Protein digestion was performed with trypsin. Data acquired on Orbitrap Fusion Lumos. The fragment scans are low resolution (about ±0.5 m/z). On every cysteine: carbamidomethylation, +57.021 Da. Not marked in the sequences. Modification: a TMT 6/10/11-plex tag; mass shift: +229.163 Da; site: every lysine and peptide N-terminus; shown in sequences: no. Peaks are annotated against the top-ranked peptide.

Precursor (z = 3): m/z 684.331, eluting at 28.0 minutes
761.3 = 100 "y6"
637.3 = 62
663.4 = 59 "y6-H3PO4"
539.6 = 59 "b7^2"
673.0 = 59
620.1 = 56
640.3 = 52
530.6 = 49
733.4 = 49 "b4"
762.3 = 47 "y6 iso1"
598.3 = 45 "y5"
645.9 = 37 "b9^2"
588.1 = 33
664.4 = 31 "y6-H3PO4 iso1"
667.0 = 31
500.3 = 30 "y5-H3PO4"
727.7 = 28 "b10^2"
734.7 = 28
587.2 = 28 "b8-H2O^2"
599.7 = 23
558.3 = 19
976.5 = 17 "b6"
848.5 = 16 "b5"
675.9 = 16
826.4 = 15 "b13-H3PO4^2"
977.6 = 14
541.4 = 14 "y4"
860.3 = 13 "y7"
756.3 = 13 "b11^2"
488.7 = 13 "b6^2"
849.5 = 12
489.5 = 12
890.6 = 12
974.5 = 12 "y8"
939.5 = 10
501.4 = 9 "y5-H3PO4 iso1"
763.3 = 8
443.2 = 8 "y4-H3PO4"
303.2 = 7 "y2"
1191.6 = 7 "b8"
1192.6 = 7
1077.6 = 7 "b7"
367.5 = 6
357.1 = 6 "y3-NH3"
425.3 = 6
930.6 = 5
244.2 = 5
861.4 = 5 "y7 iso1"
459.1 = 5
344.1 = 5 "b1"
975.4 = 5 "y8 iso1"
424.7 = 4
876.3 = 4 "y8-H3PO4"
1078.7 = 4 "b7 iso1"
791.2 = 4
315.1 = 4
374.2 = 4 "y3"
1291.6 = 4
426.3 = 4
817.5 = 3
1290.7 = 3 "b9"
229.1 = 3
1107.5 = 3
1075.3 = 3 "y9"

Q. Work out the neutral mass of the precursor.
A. Mass (neutral) 2049.971 Da, computed as (m/z − 1.00728) × 3.

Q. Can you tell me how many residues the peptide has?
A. It has 15 residues.

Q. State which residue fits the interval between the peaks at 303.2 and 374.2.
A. Taking the difference yields 71.0, in agreement with alanine (A), residue mass 71.0.

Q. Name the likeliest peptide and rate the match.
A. NYILDQTNVYGS[Phospho]AQR [0.99]

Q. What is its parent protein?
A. Heterogeneous nuclear ribonucleoprotein U-like protein 1 (HNRNPUL1, Q9BUJ2), residues 501 to 515.